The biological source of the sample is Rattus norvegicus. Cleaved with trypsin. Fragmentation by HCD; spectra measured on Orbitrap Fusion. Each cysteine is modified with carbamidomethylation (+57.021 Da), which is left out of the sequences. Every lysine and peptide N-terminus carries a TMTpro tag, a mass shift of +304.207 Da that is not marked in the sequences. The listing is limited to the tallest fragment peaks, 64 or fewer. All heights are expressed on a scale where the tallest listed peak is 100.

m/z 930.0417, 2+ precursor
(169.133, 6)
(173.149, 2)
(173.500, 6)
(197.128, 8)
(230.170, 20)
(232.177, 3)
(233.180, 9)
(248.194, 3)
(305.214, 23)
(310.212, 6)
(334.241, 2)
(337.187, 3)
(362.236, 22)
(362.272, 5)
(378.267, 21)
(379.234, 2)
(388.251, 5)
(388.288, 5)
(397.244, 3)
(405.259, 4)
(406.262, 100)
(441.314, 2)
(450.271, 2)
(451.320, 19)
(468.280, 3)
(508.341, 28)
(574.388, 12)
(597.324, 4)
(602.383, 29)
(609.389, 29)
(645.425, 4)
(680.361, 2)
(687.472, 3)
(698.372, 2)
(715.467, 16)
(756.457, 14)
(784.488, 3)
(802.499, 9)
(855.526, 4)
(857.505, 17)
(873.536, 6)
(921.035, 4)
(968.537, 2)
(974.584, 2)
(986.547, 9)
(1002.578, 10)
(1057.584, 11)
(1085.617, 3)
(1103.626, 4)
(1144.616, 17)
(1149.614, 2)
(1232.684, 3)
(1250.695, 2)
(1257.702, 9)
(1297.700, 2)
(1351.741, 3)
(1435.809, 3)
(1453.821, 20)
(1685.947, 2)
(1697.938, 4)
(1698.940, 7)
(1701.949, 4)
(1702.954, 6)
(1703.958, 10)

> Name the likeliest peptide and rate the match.
TPVLSAETFTGK
Confidence in the match: very high, 99%

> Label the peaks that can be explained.
169.133 is int PV-CO | 197.128 is int PV | 305.214 is cleaved tag | 310.212 is int PVL | 378.267 is a1 | 397.244 is int PVLS | 406.262 is b1 | 451.320 is y1 | 468.280 is int PVLSA | 508.341 is y2 | 574.388 is a3 | 597.324 is int PVLSAE | 602.383 is b3 | 609.389 is y3 | 687.472 is a4 | 715.467 is b4 | 756.457 is y4 | 784.488 is b5-H2O | 802.499 is b5 | 855.526 is b6-H2O | 857.505 is y5 | 873.536 is b6 | 921.035 is parent-H2O++ | 968.537 is y6-H2O | 974.584 is a7 | 986.547 is y6 | 1002.578 is b7 | 1057.584 is y7 | 1085.617 is b8-H2O | 1103.626 is b8 | 1144.616 is y8 | 1232.684 is b9-H2O | 1250.695 is b9 | 1257.702 is y9 | 1351.741 is b10 | 1435.809 is y11-H2O | 1453.821 is y11